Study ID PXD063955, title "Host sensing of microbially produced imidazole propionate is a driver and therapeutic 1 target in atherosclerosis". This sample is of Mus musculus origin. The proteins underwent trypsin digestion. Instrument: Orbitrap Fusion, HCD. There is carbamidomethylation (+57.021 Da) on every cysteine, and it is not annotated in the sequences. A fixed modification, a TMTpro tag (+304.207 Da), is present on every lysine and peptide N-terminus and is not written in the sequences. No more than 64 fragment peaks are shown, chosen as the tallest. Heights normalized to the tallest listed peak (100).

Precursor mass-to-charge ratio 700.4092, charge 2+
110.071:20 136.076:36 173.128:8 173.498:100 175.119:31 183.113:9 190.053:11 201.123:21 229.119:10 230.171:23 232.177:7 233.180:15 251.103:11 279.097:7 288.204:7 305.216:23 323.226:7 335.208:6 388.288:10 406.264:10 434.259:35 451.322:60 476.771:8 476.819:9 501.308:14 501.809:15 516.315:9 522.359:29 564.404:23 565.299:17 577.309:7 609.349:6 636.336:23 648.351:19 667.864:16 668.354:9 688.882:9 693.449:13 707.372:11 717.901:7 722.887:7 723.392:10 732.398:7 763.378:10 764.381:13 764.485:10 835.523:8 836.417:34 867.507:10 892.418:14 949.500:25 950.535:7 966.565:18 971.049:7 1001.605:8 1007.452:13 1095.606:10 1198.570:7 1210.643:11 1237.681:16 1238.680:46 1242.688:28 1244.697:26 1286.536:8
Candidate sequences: {"EMAAELK": "almost certain"}
Explained intensity: 29%; Backbone bonds with an ion: 6 of 6; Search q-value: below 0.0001; Measured neutral mass: 1398.804 Da; Order taken from the database: none
Fragment matches: 451.32 -> y1; 434.26 -> b1; 836.42 -> b5; 949.50 -> b6; 636.34 -> b3; 305.22 -> cleaved tag; 564.40 -> y2; 966.57 -> y6; 565.30 -> b2; 693.45 -> y3; 707.37 -> b4; 764.49 -> y4; 406.26 -> a1; 835.52 -> y5